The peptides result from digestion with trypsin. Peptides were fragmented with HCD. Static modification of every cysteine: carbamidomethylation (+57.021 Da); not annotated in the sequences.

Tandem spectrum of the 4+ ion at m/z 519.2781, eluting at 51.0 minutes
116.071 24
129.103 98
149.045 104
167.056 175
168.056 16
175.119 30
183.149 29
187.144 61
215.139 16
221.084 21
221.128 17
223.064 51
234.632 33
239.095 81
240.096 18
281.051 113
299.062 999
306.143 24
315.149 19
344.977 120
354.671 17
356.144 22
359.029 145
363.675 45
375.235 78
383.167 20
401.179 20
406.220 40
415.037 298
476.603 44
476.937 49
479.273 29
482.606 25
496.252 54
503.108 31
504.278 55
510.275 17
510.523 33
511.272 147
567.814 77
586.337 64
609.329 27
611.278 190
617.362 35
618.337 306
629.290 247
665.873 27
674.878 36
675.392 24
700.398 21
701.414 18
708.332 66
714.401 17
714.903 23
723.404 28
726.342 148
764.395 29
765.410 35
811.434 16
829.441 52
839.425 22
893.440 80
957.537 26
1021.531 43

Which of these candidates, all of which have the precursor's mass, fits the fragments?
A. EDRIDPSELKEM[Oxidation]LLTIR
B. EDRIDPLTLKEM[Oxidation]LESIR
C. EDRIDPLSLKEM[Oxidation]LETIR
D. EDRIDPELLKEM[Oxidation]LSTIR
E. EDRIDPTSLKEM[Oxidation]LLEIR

Answer: B
Matched b and y ions by option: 9 for A, 19 for B, 11 for C, 9 for D and 10 for E.

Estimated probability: 99%
Peaks accounted for: 618.337 is y10++, 629.290 is b5, 611.278 is b5-H2O, 726.342 is b6, 511.272 is y8++, 893.440 is y7, 375.235 is y3, 567.814 is y9++, 708.332 is b6-H2O, 586.337 is y10-CH4SO++, 504.278 is y4, 496.252 is b4-H2O, 829.441 is y7-CH4SO, 363.675 is b6++, 1021.531 is y8, 674.878 is y11++, 617.362 is y5, 175.119 is y1, 479.273 is y8-CH4SO++, 764.395 is y6, 723.404 is y12++, 609.329 is y10-H2O++, 665.873 is y11-H2O++, 957.537 is y8-CH4SO, 482.606 is y12+++, 306.143 is b5-H2O++, 714.903 is y12-H2O++ M+1, 839.425 is b7, 700.398 is y6-CH4SO, 383.167 is b3-H2O, 401.179 is b3, 315.149 is b5++, 354.671 is b6-H2O++, 714.401 is y12-H2O++, 811.434 is a7